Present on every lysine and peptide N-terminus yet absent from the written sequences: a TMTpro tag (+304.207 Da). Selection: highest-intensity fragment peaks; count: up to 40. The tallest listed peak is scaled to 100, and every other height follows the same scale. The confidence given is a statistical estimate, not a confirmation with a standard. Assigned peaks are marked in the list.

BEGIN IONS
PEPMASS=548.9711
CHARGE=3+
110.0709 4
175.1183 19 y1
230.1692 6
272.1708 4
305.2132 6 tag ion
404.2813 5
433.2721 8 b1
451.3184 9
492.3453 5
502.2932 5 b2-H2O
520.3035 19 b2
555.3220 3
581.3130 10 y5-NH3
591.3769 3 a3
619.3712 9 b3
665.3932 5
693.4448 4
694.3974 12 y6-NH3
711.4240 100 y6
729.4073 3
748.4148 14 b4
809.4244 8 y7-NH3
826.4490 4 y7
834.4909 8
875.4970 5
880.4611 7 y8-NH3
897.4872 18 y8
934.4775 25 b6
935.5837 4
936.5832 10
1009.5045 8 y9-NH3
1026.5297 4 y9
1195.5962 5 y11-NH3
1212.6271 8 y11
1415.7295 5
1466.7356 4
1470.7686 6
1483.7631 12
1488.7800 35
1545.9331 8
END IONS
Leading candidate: QSVEADIN(-nh3)GLRR 75%
Neutral mass: 1643.891 Da

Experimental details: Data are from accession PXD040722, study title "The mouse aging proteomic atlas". Sampled organism(s): Mus musculus. Sample conditions: strain: C57BL/6J; genotype: wild type; mixed in run: ages 6, 15, 24 and 30 months. Digested with trypsin. The instrument was Orbitrap Fusion Lumos.